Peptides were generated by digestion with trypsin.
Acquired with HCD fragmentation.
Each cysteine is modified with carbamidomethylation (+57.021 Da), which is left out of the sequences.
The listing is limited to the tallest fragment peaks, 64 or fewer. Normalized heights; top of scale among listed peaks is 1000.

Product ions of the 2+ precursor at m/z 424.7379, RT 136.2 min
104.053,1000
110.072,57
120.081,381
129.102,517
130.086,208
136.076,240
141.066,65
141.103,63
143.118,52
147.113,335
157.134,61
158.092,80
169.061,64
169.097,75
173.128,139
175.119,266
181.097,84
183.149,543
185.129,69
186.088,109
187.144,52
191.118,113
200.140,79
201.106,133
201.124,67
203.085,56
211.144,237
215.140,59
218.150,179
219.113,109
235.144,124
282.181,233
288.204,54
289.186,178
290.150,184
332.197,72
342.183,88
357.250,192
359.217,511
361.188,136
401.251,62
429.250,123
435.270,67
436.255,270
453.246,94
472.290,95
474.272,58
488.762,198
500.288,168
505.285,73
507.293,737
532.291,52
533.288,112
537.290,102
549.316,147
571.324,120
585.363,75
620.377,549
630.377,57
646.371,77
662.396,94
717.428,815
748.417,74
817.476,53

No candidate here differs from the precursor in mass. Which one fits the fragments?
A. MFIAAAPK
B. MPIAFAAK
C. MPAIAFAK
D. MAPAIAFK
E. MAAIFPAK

B, sequence MPIAFAAK. Compare the matched b and y ions: 3 for A, 9 for B, 6 for C, 4 for D and 5 for E.

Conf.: very strong, 99%
Annotated peaks: 104.053 = Imm-M | 120.081 = Imm-F | 129.102 = y(1)-H2O | 130.086 = y(1)-NH3 | 147.113 = y(1) | 157.134 = IA-CO internal | 183.149 = PI-CO internal | 185.129 = IA internal | 191.118 = AF-CO internal | 200.140 = y(2)-H2O | 201.106 = a(2) | 201.124 = y(2)-NH3 | 211.144 = PI internal | 218.150 = y(2) | 219.113 = AF internal | 282.181 = PIA internal | 289.186 = y(3) | 290.150 = AFA internal | 332.197 = IAF internal | 342.183 = b(3) | 359.217 = y(7)^2 | 361.188 = AFAA internal | 429.250 = PIAF internal | 436.255 = y(4) | 500.288 = PIAFA internal | 507.293 = y(5) | 571.324 = PIAFAA internal | 620.377 = y(6) | 717.428 = y(7)